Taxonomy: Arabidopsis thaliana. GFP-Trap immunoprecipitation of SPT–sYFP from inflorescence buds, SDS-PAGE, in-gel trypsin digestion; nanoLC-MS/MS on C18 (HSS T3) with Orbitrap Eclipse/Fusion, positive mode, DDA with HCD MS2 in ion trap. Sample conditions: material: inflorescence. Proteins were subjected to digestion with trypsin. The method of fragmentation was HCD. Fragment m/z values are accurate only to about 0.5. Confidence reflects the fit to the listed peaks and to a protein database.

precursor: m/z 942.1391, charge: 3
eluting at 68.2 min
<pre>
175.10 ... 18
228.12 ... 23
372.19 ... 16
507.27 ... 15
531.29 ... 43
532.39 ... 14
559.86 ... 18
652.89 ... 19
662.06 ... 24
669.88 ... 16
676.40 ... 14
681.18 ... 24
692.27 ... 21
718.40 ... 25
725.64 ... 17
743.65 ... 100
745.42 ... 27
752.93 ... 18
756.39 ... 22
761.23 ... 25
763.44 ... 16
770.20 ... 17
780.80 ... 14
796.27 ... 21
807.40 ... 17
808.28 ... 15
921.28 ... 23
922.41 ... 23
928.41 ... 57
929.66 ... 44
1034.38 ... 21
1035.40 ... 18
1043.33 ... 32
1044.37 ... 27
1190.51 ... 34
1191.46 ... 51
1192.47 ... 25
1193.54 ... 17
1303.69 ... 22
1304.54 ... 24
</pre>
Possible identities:
  LNIGHSNANITGEQALFDGQPDLKDR picked at isotope +1 | 0.65
  LNIGHSN(+0.98)ANITGEQALFDGQPDLKDR | 0.10
  LNIGHSNAN(+0.98)ITGEQALFDGQPDLKDR | 0.10
Labelled peaks, assuming the first: 175.10 -> y1, 228.12 -> b2, 372.19 -> y6(2+), 507.27 -> a5, 531.29 -> y4, 532.39 -> y4 iso1, 718.40 -> b7-18, 725.64 -> b14(2+), 743.65 -> y6 or y13-17(2+), 761.23 -> b15(2+), 807.40 -> b8, 921.28 -> b9, 928.41 -> y8, 1034.38 -> b10, 1043.33 -> y9, 1190.51 -> y10, 1303.69 -> y11